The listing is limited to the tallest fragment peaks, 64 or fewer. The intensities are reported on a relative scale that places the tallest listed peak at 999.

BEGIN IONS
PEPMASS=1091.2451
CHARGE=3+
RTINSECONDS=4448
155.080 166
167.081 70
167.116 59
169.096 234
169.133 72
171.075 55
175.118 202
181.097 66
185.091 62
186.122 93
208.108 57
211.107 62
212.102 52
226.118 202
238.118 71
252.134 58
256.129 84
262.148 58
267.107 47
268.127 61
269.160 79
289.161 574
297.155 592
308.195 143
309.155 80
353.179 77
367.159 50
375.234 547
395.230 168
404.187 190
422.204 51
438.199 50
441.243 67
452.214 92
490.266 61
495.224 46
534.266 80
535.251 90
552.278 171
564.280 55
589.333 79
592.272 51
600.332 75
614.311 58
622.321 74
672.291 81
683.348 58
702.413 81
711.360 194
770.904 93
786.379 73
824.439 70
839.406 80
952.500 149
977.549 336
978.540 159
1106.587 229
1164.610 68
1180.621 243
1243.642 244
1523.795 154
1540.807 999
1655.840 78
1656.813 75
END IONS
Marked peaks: 155.080 internal PG; 167.081 internal PS-H2O; 169.096 b2; 175.118 y1; 185.091 internal PS; 226.118 internal QP; 238.118 internal PGT-H2O; 256.129 internal PGT; 262.148 y2; 267.107 internal HE; 269.160 a3; 297.155 b3; 308.195 internal PPL; 353.179 internal PGTP; 375.234 y3; 395.230 internal PPLS; 490.266 y4; 534.266 b6-H2O; 535.251 b6-NH3; 552.278 b6; 564.280 internal PSLHE; 589.333 y5; 614.311 internal PLSSTQ; 622.321 y10^2+; 702.413 y6; 770.904 y13^2+; 977.549 y8; 1106.587 y9; 1243.642 y10; 1523.795 y13-NH3; 1540.807 y13; 1655.840 y14
Interpretation: PAQPGTPPLSSTQLQIDPSLHEFQLVDLSR - 90%
Calculated mass: 3270.6885 Da
Precursor mass error: +7.6 ppm
Matched intensity: 64%
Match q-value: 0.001
Protein match: Basement membrane-specific heparan sulfate proteoglycan core protein (HSPG2, P98160)
Taxon: Homo sapiens
Peptide ends: one end was not made by the enzyme

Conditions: Sample source (organism): Homo sapiens. The sample: material: skin, forearm (sun-exposed); extract: insoluble ECM fraction (CNBr digest). Proteolytic enzyme: trypsin. Source instrument: LTQ Orbitrap Velos.